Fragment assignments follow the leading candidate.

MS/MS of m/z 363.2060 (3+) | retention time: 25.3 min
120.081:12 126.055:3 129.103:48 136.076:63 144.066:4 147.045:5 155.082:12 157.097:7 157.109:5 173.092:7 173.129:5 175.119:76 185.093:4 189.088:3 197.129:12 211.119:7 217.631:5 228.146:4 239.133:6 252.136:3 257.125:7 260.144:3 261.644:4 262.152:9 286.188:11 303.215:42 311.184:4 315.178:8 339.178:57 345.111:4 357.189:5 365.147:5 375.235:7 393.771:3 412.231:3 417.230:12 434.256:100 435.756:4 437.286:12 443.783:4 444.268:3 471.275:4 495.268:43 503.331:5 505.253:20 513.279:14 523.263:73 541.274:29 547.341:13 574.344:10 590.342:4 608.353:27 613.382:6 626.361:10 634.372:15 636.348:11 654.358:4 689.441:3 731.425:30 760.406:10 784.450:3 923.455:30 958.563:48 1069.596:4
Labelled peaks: 175.119 is y1, 303.215 is y2, 434.256 is y3, 217.631 is y3^2, 547.341 is y4, 634.372 is y5, 731.425 is y6, 444.268 is y7^2, 958.563 is y8, 357.189 is b3, 541.274 is b5, 654.358 is b6, 157.109 is y1-H2O, 286.188 is y2-NH3, 417.230 is y3-NH3, 435.756 is y7-NH3^2, 471.275 is y8-NH3^2, 339.178 is b3-H2O, 523.263 is b5-H2O, 636.348 is b6-H2O, 173.092 is a2, 513.279 is a5, 626.361 is a6, 157.097 is internal-PS-CO, 185.093 is internal-PS, 228.146 is internal-AR, 260.144 is internal-MK, 412.231 is internal-ARPS
Match: EARPSIMKR
ID confidence: secure, 99%
Could also be: -
Chemical formula: C45H82N16O13S | Mass error: -0.6 ppm | Explained intensity: 59% | Bond coverage: 8 of 8

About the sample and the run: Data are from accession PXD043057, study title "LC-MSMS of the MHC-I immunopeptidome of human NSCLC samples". Source species: Homo sapiens. Conditions of this sample: material: lung tumor tissue; clinical group: non-small cell lung carcinoma; extract: MHC class I immunoprecipitation (W6/32), eluted peptides. Undigested sample; no protease applied. Spectrometer: orbitrap.